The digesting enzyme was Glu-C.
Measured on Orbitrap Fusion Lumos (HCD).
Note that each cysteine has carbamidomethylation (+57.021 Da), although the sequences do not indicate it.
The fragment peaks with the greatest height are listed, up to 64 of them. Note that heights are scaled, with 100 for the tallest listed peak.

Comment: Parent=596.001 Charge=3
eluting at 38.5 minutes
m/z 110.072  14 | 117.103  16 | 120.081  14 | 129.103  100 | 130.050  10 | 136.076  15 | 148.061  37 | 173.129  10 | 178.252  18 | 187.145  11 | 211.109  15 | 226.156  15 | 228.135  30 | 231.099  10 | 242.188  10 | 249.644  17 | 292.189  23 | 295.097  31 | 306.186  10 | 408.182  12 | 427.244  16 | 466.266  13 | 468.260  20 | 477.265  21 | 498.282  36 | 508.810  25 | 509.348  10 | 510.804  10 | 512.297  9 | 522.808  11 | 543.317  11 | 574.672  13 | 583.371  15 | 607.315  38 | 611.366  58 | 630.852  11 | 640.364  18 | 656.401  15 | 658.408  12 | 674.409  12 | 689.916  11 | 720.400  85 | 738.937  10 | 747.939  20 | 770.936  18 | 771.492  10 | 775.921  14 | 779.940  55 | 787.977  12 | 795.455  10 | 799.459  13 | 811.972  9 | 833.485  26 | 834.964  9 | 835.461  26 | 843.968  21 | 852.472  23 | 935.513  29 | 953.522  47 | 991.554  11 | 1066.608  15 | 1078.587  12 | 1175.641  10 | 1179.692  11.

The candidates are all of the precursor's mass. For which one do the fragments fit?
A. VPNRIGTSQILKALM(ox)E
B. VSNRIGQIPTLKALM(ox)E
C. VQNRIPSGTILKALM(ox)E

Candidate C: VQNRIPSGTILKALM(ox)E. For the b and y ions, the match counts are 12 for A, 9 for B and 23 for C.

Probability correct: 0.99
Fragment assignments:
| m/z | ion |
|---|---|
| 130.050 | y1-18 |
| 148.061 | y1 |
| 211.109 | b2-17 |
| 228.135 | b2 |
| 231.099 | y2-64 |
| 242.188 | int(LK) |
| 249.644 | b4^2 |
| 295.097 | y2 |
| 306.186 | b5^2 |
| 408.182 | y3 |
| 468.260 | b9-18^2 |
| 477.265 | b9^2 |
| 498.282 | b4 |
| 512.297 | int(QNRI) |
| 543.317 | y5-64 |
| 574.672 | parent-64^3 |
| 583.371 | a5 |
| 607.315 | y5 |
| 611.366 | b5 |
| 656.401 | y6-64 |
| 689.916 | b13^2 |
| 720.400 | y6 |
| 747.939 | y14-64^2 |
| 770.936 | y14-18^2 |
| 779.940 | y14^2 |
| 795.455 | b7 |
| 811.972 | y15-64^2 |
| 833.485 | y7 |
| 834.964 | y15-18^2 |
| 835.461 | y15-17^2 |
| 843.968 | y15^2 |
| 852.472 | b8 |
| 935.513 | b9-18 |
| 953.522 | b9 |
| 991.554 | y9 |
| 1066.608 | b10 |
| 1078.587 | y10 |
| 1175.641 | y11 |
| 1179.692 | b11 |